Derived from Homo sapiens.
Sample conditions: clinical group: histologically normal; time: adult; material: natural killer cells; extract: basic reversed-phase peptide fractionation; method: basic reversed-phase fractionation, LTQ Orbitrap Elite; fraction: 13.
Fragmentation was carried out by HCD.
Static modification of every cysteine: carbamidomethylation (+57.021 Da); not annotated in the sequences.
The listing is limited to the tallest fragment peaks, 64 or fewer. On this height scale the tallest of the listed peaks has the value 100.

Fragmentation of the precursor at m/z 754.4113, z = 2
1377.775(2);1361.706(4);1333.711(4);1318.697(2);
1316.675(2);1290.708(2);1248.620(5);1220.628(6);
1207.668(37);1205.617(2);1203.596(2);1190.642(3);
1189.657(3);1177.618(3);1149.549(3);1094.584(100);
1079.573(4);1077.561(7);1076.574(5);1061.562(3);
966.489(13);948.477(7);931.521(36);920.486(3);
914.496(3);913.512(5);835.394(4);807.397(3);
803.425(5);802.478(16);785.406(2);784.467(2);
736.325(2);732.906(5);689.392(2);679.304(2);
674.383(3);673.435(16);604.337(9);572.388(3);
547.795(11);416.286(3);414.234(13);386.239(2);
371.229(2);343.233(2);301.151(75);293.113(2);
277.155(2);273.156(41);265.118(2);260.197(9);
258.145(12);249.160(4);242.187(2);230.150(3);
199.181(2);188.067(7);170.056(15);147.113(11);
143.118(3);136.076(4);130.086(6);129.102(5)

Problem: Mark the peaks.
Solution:
ion	m/z
y1	147.113
y2	260.197
y4	416.286
y5	572.388
y6	673.435
y7	802.478
y8	931.521
y9	1094.584
y9(2+)	547.795
y10	1207.668
y10(2+)	604.337
y12	1377.775
y12(2+)	689.392
b2	188.067
b3	301.151
b4	414.234
b10	1149.549
b11	1248.620
b12	1361.706
y1-18	129.102
y1-17	130.086
y2-18	242.187
y7-18	784.467
y8-18	913.512
y8-17	914.496
y9-18	1076.574
y9-17	1077.561
y10-18	1189.657
y10-17	1190.642
b2-18	170.056
a3	273.156
a4	386.239
a11	1220.628
a12	1333.711
int(IY-28)	249.160
int(YE-28)	265.118
int(IY)	277.155
int(YE)	293.113
imm. Y	136.076

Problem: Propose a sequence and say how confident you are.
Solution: {"[+43.0058]-SGLIYEETRGVLK": 0.99}

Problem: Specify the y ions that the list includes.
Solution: y1, y2, y4, y5, y6, y7, y8, y9, y10 and y12.

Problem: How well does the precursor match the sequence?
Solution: The theoretical m/z is 754.4094, which gives an error of +2.5 ppm.

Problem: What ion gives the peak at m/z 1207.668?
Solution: Ion: y10. m/z: 1207.668. Corresponds to the last 10 residues (IYEETRGVLK), charge 1+.